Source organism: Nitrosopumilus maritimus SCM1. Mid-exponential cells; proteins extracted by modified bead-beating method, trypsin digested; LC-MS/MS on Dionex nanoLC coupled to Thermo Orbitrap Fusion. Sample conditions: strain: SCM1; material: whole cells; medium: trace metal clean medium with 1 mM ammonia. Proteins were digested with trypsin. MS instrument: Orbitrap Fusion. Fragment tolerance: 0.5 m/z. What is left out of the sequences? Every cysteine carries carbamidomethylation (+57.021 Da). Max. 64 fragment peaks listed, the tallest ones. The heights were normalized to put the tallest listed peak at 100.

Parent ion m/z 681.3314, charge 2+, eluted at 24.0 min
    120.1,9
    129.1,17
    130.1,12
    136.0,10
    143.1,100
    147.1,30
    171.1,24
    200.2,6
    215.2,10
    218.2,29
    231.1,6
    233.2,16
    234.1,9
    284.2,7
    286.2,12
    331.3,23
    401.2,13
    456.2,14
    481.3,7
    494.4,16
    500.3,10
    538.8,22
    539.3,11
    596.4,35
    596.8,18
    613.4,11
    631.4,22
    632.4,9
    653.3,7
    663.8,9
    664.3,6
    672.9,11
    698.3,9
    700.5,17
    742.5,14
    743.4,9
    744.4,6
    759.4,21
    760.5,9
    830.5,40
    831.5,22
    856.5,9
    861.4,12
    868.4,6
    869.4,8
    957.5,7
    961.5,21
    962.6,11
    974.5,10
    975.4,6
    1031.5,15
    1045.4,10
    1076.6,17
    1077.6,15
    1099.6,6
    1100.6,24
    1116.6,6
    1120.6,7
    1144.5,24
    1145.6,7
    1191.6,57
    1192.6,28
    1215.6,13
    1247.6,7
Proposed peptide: GIDDMAQHYLAK (prob. 99%)
Mods: none; Molecular formula: C59H92N16O19S; Calculated monoisotopic mass: 1360.6445 Da; Error: +2.7 ppm; Explained intensity: 69%; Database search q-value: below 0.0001; Species: Nitrosopumilus maritimus; Order not fixed by the main ion series: G1-I2
Annotation:
ion	m/z
y1-H2O	129.1
immonium Y	136.0
a2	143.1
y1	147.1
b2	171.1
y2-H2O	200.2
y2	218.2
b3	286.2
y3	331.3
b4	401.2
y8^2	481.3
y4	494.4
y9^2	538.8
y10^2	596.4
y5-H2O	613.4
y5	631.4
y5+i	632.4
y6	759.4
y6+i	760.5
y7	830.5
y7+i	831.5
b8	868.4
y8	961.5
y8+i	962.6
b9	1031.5
y9	1076.6
y9+i	1077.6
a10	1116.6
b10	1144.5
b10+i	1145.6
y10	1191.6
y10+i	1192.6
b11	1215.6